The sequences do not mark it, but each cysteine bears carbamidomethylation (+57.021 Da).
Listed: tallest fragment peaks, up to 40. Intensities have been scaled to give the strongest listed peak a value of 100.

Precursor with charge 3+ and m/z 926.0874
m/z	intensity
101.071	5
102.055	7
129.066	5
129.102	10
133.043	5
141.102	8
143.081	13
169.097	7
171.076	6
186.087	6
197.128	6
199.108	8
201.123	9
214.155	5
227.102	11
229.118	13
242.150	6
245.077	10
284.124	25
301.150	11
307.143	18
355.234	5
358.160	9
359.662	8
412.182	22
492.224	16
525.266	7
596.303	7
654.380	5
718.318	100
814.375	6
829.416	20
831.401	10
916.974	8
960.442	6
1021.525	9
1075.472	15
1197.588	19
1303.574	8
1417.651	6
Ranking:
#1 SMPADQLAMANTEIDLDEIPEGQCK 90%
Mods: only the fixed ones
Mass error: +0.1 ppm
Bond coverage: 8 of 24
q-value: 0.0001
Source protein: Cytochrome b-c1 complex subunit Rieske, mitochondrial (bma-isp-1.2, A0A0J9Y0K8)
Observed mass: 2775.240 Da
Order not fixed by the main ion series: S1-A8, M9-I14, D15-L16, P20-E21, G22-Q23, C24-K25
Peak assignments: y2 at 307.14, y4 at 492.22, y6 at 718.32, y6^2+ at 359.66, y7 at 831.40, y8 at 960.44, y9 at 1075.47, y11 at 1303.57, b8 at 814.38, y1-18 at 129.10, int(PAD) at 284.12, int(EID) at 358.16, int(PADQ) at 412.18, int(PADQL) at 525.27, int(PADQLA) at 596.30, imm(Q) at 101.07, imm(E) at 102.06, imm(C(cam)) at 133.04

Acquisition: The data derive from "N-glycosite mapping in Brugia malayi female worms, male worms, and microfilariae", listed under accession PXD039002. Species sampled: Brugia malayi. Sample conditions: material: whole worms; time: adult male; treatment: PNGase F deglycosylation in 18O water; extract: total tryptic peptides (no enrichment). The digestion used trypsin. The experiment used Q Exactive as its mass spectrometer.